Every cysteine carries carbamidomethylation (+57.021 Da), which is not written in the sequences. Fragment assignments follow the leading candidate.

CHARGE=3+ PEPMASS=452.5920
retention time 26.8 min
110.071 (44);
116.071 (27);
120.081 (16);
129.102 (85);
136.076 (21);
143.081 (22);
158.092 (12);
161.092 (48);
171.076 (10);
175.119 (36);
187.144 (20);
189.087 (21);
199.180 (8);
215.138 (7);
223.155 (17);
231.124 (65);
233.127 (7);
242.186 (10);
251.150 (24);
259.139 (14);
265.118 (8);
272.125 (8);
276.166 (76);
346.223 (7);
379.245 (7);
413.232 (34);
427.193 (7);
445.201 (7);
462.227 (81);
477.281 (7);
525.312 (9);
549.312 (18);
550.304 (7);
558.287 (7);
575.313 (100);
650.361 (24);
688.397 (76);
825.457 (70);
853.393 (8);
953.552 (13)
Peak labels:
y1: 175.119
y2: 276.166
y4: 462.227
y5: 575.313
y6: 688.397
y7: 825.457
y7++: 413.232
y8: 953.552
y8++: 477.281
b2: 189.087
y1-NH3: 158.092
y2-NH3: 259.139
y4-NH3: 445.201
y5-NH3: 558.287
y9-NH3++: 525.312
b2-H2O: 171.076
b3-H2O: 272.125
b6-H2O: 650.361
a2: 161.092
int TL-CO: 187.144
int TL: 215.138
int HL-CO: 223.155
int LK: 242.186
int HL: 251.150
int LKH: 379.245
immonium H: 110.071
Peptide matches:
1. TSTLKHLLGETR 0.99
Modifications: none | Share of listed intensity explained: 72% | Bond coverage: 8 of 11 | Measured neutral mass: 1354.754 Da | Order taken from the database: T1-S2, T3-L4, G9-E10

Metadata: Ion dissociation was performed by HCD. These are synthetic peptides, not a digest.